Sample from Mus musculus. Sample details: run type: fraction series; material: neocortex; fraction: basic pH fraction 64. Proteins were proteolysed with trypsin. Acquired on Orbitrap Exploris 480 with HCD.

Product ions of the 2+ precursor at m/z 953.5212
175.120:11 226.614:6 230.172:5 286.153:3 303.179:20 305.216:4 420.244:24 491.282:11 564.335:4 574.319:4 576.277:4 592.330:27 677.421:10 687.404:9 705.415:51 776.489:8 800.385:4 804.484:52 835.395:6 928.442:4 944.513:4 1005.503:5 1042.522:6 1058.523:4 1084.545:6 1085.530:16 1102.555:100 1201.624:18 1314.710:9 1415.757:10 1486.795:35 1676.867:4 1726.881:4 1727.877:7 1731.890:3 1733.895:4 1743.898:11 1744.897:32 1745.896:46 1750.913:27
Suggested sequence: [TMTpro]-DATLVPGLGTTSGEQR (almost certain, 99%)
Monoisotopic mass: 1905.0128 Da
Error: +7.9 ppm
Intensity explained: 73%
Bond coverage: 10 of 15
Observed mass: 1905.028 Da
Peak assignments: y(1) 175.12, y(2)-NH3 286.15, y(2) 303.18, intact tag 305.22, b(1) 420.24, b(2) 491.28, a(3) 564.34, b(3)-H2O 574.32, y(5) 576.28, b(3) 592.33, a(4) 677.42, b(4)-H2O 687.40, b(4) 705.42, a(5) 776.49, b(5) 804.48, y(8) 835.40, precursor-H2O^2 944.51, y(10) 1005.50, y(11)-H2O 1084.55, y(11)-NH3 1085.53, y(11) 1102.56, y(12) 1201.62, y(13) 1314.71, y(14) 1415.76, y(15) 1486.80